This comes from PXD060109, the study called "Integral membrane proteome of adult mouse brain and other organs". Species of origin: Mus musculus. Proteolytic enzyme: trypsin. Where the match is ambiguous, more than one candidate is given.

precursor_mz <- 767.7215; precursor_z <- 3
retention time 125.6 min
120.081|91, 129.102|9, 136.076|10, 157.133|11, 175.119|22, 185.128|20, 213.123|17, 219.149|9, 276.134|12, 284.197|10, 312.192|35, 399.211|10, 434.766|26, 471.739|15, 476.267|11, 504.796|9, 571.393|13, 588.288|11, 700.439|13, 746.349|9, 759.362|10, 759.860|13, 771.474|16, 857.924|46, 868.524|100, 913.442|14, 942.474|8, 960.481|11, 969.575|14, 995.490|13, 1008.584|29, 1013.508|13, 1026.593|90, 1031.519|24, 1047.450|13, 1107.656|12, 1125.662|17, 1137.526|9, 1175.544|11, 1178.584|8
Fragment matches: y1+ 175.119; y4+ 588.288; y8+ 1047.450; y9+ 1175.544; y12++ 759.860; y14++ 857.924; b2+ 213.123; b3+ 312.192; b17++ 995.490; y15-NH3++ 913.442; a2+ 185.128; a3+ 284.197; imm F 120.081
Proposed sequence: (+27.99)-ALVFQPVTELKDQTDFEHR [75%] or something else [25%]
Neutral mass: 2300.143 Da